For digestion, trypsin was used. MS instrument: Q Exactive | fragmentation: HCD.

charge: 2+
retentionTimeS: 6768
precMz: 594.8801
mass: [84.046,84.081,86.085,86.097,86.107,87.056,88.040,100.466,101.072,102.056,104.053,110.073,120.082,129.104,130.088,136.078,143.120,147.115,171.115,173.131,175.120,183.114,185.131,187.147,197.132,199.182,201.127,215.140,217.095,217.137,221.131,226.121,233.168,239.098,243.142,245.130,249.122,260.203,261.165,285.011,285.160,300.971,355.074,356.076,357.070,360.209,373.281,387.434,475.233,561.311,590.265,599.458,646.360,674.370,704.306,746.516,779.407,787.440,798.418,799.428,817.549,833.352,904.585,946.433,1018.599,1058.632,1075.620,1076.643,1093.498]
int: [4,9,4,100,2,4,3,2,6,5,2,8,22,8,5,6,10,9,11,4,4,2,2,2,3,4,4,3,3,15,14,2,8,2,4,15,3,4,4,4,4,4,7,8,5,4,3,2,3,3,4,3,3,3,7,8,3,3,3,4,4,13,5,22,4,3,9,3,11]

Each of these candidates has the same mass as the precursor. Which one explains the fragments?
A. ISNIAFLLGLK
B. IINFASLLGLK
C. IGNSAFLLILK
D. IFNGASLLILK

IGNSAFLLILK (C).

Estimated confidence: firm, 99%
Assigned peaks: 84.081 [immonium K-NH3], 86.097 [immonium L/I], 87.056 [immonium N], 120.082 [immonium F], 129.104 [y1-H2O], 130.088 [y1-NH3], 143.120 [a2], 147.115 [y1], 171.115 [b2], 260.203 [y2], 285.160 [b3], 373.281 [y3], 599.458 [y5], 746.516 [y6], 799.428 [b8-NH3], 817.549 [y7], 904.585 [y8], 1058.632 [y10-NH3]